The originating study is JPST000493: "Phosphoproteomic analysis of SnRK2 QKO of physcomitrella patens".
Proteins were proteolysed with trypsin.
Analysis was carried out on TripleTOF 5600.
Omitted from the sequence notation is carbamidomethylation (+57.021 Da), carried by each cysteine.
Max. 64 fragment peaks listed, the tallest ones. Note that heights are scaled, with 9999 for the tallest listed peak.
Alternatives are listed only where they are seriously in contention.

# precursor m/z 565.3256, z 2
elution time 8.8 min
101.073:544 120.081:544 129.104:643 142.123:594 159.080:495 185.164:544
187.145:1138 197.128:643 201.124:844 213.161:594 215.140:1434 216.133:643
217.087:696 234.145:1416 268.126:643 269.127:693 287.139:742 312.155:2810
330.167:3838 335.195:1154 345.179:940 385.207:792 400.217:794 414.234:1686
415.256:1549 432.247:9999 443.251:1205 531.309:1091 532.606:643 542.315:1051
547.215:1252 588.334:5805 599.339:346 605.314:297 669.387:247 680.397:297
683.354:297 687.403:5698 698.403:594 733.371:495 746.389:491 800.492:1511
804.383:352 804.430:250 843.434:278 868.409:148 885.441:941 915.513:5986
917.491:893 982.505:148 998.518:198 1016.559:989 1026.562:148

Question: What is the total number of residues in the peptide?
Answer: Length: 11 residues.

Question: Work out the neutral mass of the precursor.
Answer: Multiplying (m/z − 1.00728) by 2 gives a neutral mass of 1128.637 Da.

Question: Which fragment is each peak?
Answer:
234.145  y2 +SK
335.195  y3 +T
432.247  y4 +P
531.309  y5 +V
588.334  y6 +G
687.403  y7 +V
800.492  y8 +I
915.513  y9 +D
1016.559  y10 +T
215.140  b2 +LT
330.167  b3 +D
443.251  b4 +I
542.315  b5 +V
599.339  b6 +G
698.403  b7 +V
216.133  y2-H2O
414.234  y4-H2O
669.387  y7-H2O
197.128  b2-H2O
312.155  b3-H2O
680.397  b7-H2O
187.145  a2
415.256  a4
185.164  internal-IV-CO
213.161  internal-IV
385.207  internal-DIVG

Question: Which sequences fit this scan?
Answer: LTDIVGVPTSK - 0.99

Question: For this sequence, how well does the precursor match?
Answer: Error -2.1 ppm vs. calculated m/z 565.3268.

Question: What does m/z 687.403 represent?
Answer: The ion at m/z 687.403 is y7, corresponding to the last 7 residues (VGVPTSK), charge 1+.